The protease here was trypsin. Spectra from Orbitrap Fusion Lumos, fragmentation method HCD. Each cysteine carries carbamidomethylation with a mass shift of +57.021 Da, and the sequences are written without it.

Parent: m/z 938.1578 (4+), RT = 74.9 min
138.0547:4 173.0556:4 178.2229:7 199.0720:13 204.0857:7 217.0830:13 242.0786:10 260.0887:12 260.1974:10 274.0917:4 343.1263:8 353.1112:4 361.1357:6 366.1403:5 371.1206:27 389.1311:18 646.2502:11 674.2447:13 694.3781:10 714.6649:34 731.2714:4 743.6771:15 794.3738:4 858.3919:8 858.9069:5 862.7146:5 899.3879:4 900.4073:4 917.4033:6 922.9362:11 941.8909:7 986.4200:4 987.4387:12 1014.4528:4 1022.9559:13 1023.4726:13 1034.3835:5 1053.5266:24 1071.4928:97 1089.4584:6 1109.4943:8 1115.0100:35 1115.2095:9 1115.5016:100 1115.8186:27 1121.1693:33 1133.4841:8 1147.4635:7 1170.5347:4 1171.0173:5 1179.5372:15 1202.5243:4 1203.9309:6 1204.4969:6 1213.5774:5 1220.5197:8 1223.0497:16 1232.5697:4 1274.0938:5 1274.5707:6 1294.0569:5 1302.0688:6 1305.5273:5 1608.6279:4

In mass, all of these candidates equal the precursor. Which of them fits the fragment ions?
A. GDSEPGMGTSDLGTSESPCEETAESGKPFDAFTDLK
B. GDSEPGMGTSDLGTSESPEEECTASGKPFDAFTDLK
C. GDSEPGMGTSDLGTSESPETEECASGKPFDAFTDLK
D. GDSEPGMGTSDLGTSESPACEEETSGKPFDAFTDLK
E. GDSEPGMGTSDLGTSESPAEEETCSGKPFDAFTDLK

It's E: GDSEPGMGTSDLGTSESPAEEETCSGKPFDAFTDLK. Match counts for b and y ions: 22 for A, 22 for B, 22 for C, 23 for D and 25 for E.

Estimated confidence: near certain, 99%
Identified fragments:
173.0556 → b2
199.0720 → internal SE-H2O
217.0830 → internal SE
242.0786 → b3-H2O
260.0887 → b3
260.1974 → y2
361.1357 → a4
371.1206 → b4-H2O
389.1311 → b4
646.2502 → a7
674.2447 → b7
694.3781 → y6
714.6649 → y19+++
731.2714 → b8
743.6771 → y20+++
858.3919 → y15++
922.9362 → y16++
987.4387 → y17++
1014.4528 → y18-NH3++
1022.9559 → y18++
1034.3835 → b11
1053.5266 → y9
1071.4928 → y19++
1115.0100 → y20++
1121.1693 → y32+++
1147.4635 → b12
1170.5347 → y21-H2O++
1171.0173 → y21-NH3++
1179.5372 → y21++
1204.4969 → b13
1223.0497 → y22++
1302.0688 → y24++
1305.5273 → b14
1608.6279 → b17